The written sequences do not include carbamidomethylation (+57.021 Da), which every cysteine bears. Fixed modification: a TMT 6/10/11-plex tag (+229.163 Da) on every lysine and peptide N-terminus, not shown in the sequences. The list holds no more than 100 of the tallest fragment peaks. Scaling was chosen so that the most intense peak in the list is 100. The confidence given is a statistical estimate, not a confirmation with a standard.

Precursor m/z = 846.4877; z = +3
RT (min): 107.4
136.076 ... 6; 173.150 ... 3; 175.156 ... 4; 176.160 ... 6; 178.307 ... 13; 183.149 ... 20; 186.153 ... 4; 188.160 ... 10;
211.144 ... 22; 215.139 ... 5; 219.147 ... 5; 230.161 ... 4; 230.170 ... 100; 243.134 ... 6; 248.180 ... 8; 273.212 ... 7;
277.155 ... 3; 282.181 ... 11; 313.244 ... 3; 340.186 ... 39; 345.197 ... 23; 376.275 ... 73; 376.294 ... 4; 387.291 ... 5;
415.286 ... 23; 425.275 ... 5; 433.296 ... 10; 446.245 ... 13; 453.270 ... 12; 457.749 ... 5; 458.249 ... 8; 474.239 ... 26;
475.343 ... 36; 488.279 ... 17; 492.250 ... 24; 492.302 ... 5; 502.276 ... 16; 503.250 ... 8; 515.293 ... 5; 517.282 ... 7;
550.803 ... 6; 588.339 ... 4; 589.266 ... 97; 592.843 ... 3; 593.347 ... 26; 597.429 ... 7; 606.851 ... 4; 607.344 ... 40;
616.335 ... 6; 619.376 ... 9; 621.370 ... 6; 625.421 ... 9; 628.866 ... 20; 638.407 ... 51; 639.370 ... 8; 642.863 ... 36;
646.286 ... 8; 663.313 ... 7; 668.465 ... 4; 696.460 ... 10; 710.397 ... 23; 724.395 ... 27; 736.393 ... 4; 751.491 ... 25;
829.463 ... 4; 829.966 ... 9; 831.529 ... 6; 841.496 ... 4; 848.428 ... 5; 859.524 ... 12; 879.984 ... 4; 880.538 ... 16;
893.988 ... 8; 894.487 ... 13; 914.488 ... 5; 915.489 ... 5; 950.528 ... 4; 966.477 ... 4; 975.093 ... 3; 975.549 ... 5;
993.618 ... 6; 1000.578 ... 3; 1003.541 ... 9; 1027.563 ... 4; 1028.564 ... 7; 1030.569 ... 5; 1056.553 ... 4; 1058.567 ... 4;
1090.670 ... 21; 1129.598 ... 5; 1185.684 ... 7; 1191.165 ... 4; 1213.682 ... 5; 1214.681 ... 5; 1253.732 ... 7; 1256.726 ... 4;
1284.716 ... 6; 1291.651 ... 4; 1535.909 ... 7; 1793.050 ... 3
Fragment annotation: 376.275 (y1 +K); 475.343 (y2 +V); 638.407 (y3 +Y); 751.491 (y4 +I); 880.538 (y5 +E); 993.618 (y6 +L); 1090.670 (y7 +P); 1253.732 (y8 +Y); 975.093 (y13^2+); 345.197 (b1 +D); 474.239 (b2 +E); 589.266 (b3 +N[+0.9840]); 646.286 (b4 +G); 1003.541 (b5 +K); 502.276 (b5^2+); 550.803 (b6^2+ +P); 1213.682 (b7 +L); 607.344 (b7^2+); 1284.716 (b8 +A); 642.863 (b8^2+); 724.395 (b9^2+ +Y); 829.463 (b11^2+ +PL); 893.988 (b12^2+ +E); 950.528 (b13^2+ +I); 446.245 (a2); 975.549 (a5); 1185.684 (a7); 1256.726 (a8); 183.149 (int PL-28); 211.144 (int PL); 215.139 (int LE-28); 243.134 (int LE); 277.155 (int IY); 282.181 (int PLA); 340.186 (int PLE); 387.291 (int GK-28); 415.286 (int GK); 453.270 (int PLEI); 503.250 (int YPLE); 616.335 (int PLEIY); 625.421 (int GKPL); 136.076 (imm. Y); 230.170 (whole tag); 894.487 (b12^2+ 13C); 1214.681 (b7 13C)
Rank 1: DEN[+0.9840]GKPLAYPLEIYVK (confident, 99%)
Calculated monoisotopic mass: 2536.4397 Da | Precursor error: +0.6 ppm | Protein: Cadherin-17 (Cdh17, Q9R100) | Measured neutral mass: 2536.441 Da | Order taken from the database: none

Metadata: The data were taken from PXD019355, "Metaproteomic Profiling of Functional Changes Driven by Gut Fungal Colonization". Source species: Mus musculus. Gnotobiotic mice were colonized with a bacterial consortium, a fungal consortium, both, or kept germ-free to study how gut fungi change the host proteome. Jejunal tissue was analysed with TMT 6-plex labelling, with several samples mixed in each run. Digestion of the proteins employed trypsin. Instrument = Orbitrap Fusion Lumos; fragmentation = HCD.